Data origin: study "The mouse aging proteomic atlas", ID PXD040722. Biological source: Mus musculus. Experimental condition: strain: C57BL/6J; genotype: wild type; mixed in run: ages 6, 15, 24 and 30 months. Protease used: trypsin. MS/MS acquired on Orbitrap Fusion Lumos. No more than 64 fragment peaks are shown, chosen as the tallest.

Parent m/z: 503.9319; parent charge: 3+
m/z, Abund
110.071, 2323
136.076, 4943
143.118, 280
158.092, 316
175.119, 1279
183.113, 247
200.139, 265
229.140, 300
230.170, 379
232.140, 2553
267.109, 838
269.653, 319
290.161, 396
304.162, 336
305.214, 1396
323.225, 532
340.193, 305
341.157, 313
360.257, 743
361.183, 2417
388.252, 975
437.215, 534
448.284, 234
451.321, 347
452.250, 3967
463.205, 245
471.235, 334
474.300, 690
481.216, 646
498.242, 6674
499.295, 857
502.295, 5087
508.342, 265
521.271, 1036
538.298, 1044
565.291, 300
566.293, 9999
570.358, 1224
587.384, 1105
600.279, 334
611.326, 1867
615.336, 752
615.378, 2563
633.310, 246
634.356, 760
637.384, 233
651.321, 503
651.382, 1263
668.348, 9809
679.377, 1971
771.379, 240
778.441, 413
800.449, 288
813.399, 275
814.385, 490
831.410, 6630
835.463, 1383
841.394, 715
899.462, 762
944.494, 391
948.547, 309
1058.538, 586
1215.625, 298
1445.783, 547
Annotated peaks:
* 110.071 = immonium H
* 136.076 = immonium Y
* 158.092 = y(1)-NH3
* 175.119 = y(1)
* 232.140 = y(2)
* 267.109 = internal HE
* 305.214 = tag ion
* 361.183 = y(3)
* 437.215 = internal GLHE
* 452.250 = b(1)
* 471.235 = internal YGLH
* 481.216 = y(4)-NH3
* 498.242 = y(4)
* 502.295 = b(2)-CH4SO
* 538.298 = a(2)
* 566.293 = b(2)
* 611.326 = y(5)
* 615.378 = b(3)-CH4SO
* 651.321 = y(6)-NH3
* 651.382 = a(3)
* 668.348 = y(6)
* 679.377 = b(3)
* 778.441 = b(4)-CH4SO
* 813.399 = y(7)-H2O
* 814.385 = y(7)-NH3
* 831.410 = y(7)
* 835.463 = b(5)-CH4SO
* 899.462 = b(5)
* 944.494 = y(8)
* 948.547 = b(6)-CH4SO
* 1058.538 = y(9)
Best candidate: (+304.21)-M(+15.99)NLYGLHEGR
Reliability: 99%
Next best: none
PTMs: a TMTpro tag on the N-terminus and oxidation on M1; Formula: C59[13C]7H105N17[15N]2O19S; Calculated monoisotopic mass: 1508.7730 Da; Bond coverage: 9 of 9; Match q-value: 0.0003; Observed mass: 1508.774 Da